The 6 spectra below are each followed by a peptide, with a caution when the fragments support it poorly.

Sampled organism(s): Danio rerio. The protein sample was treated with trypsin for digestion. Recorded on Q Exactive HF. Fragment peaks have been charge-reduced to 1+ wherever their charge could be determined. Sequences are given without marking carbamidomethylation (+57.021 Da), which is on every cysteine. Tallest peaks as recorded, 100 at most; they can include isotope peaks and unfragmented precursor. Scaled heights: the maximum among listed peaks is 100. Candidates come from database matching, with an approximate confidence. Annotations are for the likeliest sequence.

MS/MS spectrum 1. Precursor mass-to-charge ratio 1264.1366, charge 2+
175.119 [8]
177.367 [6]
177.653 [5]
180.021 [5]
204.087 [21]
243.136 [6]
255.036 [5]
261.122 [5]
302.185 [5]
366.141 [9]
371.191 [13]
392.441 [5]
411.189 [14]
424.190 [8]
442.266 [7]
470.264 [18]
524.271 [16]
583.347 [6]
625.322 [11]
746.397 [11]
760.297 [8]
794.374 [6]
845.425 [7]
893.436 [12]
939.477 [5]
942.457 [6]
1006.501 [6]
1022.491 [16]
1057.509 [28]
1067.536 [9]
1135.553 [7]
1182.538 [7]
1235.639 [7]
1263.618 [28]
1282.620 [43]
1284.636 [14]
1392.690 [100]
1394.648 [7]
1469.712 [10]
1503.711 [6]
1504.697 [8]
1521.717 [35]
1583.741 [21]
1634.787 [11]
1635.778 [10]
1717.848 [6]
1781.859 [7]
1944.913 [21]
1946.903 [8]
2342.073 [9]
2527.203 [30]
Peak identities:
- 371.191: b(4)
- 424.190: int(IYM(+15.99))
- 442.266: a(5)
- 470.264: b(5)
- 583.347: b(6)
- 746.397: b(7)
- 893.436: b(8)
- 1067.536: y(8)
- 1135.553: b(10)
- 1182.538: y(9)
- 1392.690: y(11)
- 1503.711: y(12)-18
- 1504.697: y(12)-17
- 1521.717: y(12)
- 1634.787: y(13)
- 1635.778: y(13) iso1
- 1717.848: y(14)-64
- 1781.859: y(14)
- 1944.913: y(15)
Peptide call: AGLEVIYM(+15.99)IEPIDEYCVQQLK 90%

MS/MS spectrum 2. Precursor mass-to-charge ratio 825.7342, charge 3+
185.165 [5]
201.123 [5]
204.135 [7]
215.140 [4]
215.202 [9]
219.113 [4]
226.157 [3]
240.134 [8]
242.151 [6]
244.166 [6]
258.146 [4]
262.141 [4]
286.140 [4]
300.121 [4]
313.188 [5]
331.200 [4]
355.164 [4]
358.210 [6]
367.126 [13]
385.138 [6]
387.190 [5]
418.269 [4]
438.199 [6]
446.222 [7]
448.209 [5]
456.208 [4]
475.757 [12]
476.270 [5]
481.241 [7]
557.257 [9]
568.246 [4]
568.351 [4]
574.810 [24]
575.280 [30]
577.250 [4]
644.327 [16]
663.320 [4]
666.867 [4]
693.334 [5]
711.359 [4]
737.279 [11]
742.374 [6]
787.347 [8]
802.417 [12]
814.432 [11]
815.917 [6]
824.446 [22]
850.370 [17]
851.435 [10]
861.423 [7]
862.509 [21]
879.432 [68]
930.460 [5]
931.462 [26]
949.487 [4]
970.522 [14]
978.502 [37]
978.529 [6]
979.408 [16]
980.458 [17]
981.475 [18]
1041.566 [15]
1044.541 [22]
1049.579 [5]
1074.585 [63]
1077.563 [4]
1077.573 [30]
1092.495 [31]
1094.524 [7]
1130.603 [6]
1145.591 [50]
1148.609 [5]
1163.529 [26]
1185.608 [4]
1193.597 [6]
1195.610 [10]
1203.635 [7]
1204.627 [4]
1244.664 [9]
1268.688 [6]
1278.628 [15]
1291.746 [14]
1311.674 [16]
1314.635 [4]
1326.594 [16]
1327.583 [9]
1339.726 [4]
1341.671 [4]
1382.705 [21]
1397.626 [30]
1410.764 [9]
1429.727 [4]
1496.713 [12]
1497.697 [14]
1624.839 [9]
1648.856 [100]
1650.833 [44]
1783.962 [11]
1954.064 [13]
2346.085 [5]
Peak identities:
- 226.157: b(2)
- 262.141: y(2)
- 448.209: y(4)
- 481.241: b(10)-17^2
- 574.810: b(12)^2
- 577.250: y(5)
- 737.279: y(6)
- 742.374: b(8)
- 850.370: y(7)
- 851.435: a(9)
- 861.423: b(9)-18
- 879.432: b(9)
- 949.487: b(18)^2
- 978.502: b(10)
- 979.408: y(8)
- 1049.579: a(11)
- 1077.573: b(11)
- 1092.495: y(9)
- 1130.603: b(12)-18
- 1148.609: b(12)
- 1163.529: y(10)
- 1311.674: b(13)
- 1326.594: y(11)
- 1382.705: b(14)
- 1397.626: y(12)
- 1496.713: y(13)
- 1624.839: b(16)
- 2346.085: y(22)
Peptide call: KPISDGGSHVVAYALEICEGEDK via the M+1 peak 99%

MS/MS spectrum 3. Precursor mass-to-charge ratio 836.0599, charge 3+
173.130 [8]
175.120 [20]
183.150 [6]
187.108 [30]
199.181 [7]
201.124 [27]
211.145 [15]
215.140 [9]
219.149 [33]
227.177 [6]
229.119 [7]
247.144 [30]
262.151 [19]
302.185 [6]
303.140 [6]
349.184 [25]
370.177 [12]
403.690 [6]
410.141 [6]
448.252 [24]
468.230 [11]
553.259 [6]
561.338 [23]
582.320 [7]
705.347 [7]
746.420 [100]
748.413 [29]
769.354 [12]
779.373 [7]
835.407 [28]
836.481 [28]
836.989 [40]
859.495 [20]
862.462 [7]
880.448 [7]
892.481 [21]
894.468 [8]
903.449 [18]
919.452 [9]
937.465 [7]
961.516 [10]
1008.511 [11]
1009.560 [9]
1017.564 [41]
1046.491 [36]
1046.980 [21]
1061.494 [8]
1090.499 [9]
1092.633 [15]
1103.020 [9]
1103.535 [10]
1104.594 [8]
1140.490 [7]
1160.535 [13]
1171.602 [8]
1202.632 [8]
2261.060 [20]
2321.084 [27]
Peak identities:
- 175.120: y(1)
- 187.108: b(2)
- 201.124: int(DL-28)
- 215.140: int(TL)
- 229.119: int(DL)
- 262.151: y(2)
- 349.184: y(3)
- 448.252: y(4)
- 561.338: y(5)
- 746.420: y(7)
- 859.495: y(8)
- 1017.564: y(10)
- 1046.491: y(20)^2
- 1103.020: y(21)^2
- 1160.535: y(22)^2
Peptide call: SVDLGDDDFLGGFEGTLGQIVSSR plus a sodium ion in place of a proton (+21.982 Da), site not determined 40%

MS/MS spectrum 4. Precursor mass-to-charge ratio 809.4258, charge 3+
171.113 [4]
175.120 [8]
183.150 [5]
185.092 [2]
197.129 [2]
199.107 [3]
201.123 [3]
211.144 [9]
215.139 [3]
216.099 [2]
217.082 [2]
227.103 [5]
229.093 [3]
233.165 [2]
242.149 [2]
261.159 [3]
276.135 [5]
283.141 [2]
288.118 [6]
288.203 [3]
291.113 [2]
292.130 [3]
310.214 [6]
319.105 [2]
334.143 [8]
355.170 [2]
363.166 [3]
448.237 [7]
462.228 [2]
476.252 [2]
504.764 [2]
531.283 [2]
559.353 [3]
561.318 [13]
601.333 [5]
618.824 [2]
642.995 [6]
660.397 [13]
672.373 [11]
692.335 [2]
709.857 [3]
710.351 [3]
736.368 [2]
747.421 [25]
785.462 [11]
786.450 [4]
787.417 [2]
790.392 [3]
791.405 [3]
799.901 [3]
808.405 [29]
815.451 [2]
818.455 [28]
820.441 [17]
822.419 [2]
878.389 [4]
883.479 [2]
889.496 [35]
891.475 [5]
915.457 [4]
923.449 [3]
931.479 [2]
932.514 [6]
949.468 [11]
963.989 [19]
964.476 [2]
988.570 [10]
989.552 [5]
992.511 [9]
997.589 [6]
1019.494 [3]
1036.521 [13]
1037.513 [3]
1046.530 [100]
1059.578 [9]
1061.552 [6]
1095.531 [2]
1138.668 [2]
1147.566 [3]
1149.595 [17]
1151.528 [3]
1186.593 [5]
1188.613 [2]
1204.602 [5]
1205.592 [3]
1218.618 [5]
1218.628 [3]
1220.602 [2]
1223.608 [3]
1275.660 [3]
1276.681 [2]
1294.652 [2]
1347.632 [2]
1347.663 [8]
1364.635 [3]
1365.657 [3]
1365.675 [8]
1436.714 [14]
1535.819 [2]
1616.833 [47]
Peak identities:
- 175.120: y(1)
- 242.149: int(AVA)
- 288.118: int(SEA)
- 448.237: y(3)
- 462.228: b(9)^2
- 561.318: y(4)
- 618.824: b(12)^2
- 660.397: y(5)
- 709.857: b(14)-18^2
- 710.351: b(14)-17^2
- 747.421: y(6)
- 818.455: y(7)
- 889.496: y(8)
- 923.449: b(9)
- 988.570: y(9)
- 1019.494: b(10)-17
- 1036.521: b(10)
- 1059.578: y(10)
- 1149.595: b(11)
- 1218.618: b(12)-18
- 1275.660: y(12)
- 1347.663: b(13)-18
- 1365.675: b(13)
- 1436.714: b(14)
Peptide call: AAAQNTQHTLLSEAVAASVLLCR via the M+2 peak 99%

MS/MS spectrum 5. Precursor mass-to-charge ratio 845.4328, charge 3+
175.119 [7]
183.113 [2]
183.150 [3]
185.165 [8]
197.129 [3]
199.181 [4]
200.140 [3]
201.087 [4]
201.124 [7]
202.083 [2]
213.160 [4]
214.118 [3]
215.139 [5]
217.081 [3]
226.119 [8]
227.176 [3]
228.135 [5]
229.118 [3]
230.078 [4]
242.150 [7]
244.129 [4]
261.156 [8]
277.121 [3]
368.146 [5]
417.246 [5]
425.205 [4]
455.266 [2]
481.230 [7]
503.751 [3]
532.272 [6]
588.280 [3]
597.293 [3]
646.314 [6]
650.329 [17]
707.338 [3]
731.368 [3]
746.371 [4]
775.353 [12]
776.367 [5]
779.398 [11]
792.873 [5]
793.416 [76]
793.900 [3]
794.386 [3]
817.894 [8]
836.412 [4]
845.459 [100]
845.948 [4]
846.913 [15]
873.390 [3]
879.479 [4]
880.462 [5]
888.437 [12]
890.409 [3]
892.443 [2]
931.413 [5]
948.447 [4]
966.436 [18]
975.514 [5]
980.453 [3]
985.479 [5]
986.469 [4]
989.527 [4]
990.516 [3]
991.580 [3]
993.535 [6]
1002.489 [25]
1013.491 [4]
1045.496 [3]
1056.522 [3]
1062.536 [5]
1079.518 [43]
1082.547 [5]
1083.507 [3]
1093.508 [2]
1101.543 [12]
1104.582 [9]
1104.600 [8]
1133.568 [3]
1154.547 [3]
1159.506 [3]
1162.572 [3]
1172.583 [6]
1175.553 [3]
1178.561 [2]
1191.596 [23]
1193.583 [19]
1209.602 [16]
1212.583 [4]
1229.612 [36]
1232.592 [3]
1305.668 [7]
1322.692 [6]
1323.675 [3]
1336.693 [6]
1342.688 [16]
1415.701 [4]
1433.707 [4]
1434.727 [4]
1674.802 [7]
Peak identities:
- 228.135: int(GAV)
- 242.150: int(IGA)
- 244.129: y(2)-17
- 261.156: y(2)
- 417.246: y(4)
- 532.272: y(5)
- 588.280: b(11)-17^2
- 646.314: y(6)
- 650.329: b(6)
- 775.353: y(7)
- 880.462: b(17)^2
- 888.437: y(8)
- 966.436: b(9)
- 990.516: y(19)-18^2
- 1002.489: y(9)
- 1079.518: b(10)
- 1101.543: y(10)
- 1172.583: y(11)
- 1175.553: b(11)-17
- 1212.583: y(12)-17
- 1229.612: y(12)
- 1305.668: b(12)
- 1342.688: y(13)
- 1415.701: b(14)-18
- 1433.707: b(14)
Peptide call: GHLDNISNN(+0.98)LLIGAVNIENDGVNK 60% / GHLDNISN(+0.98)NLLIGAVNIENDGVNK 40%

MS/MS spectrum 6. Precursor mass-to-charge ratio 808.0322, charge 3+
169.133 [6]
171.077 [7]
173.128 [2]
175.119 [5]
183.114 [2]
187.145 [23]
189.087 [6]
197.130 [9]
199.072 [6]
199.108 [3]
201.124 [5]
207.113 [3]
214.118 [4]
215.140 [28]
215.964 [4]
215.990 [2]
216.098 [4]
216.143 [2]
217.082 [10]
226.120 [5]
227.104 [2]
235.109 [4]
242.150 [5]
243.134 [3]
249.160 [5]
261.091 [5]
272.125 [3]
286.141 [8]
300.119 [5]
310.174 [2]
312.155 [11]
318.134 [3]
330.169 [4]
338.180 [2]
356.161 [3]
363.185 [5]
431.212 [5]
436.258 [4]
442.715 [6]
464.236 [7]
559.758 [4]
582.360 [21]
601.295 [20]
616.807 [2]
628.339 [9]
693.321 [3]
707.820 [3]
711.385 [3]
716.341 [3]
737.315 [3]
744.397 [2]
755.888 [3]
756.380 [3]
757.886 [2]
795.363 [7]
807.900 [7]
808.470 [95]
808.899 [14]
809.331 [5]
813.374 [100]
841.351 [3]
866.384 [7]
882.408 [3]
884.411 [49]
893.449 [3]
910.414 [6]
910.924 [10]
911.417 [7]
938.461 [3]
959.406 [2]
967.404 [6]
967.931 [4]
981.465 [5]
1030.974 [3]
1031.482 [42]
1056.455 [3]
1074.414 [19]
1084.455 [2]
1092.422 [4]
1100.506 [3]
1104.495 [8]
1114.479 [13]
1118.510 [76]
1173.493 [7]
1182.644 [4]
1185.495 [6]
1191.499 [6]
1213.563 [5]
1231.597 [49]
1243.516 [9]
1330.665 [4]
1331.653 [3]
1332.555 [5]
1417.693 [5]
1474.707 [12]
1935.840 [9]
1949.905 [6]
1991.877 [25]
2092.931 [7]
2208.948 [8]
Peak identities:
- 171.077: int(TS-18)
- 173.128: int(LS-28)
- 183.114: int(LS-18)
- 187.145: a(2)
- 189.087: int(TS)
- 197.130: b(2)-18
- 199.072: int(TD-18)
- 201.124: int(LS)
- 207.113: int(SF-28)
- 215.140: b(2)
- 217.082: int(TD)
- 235.109: int(SF)
- 312.155: b(3)-18
- 330.169: b(3)
- 363.185: y(3)
- 431.212: b(4)
- 442.715: y(8)^2
- 464.236: y(4)
- 559.758: y(10)^2
- 601.295: y(5)
- 795.363: y(7)-18
- 813.374: y(7)
- 866.384: y(8)-18
- 884.411: y(8)
- 910.414: y(17)^2
- 910.924: y(17)^2 iso1
- 911.417: y(17)^2 iso2
- 959.406: y(18)-17^2
- 967.931: y(18)^2
- 1031.482: y(9)
- 1074.414: b(11)-18
- 1092.422: b(11)
- 1100.506: y(10)-18
- 1104.495: y(21)^2
- 1118.510: y(10)
- 1173.493: b(12)-18
- 1191.499: b(12)
- 1213.563: y(11)-18
- 1231.597: y(11)
- 1330.665: y(12)
- 1417.693: y(13)
- 1474.707: y(14)
- 1991.877: y(19)
- 2092.931: y(20)
Peptide call: LTDTGN(+0.98)GCQGSVLSFAPDHTSEK 95%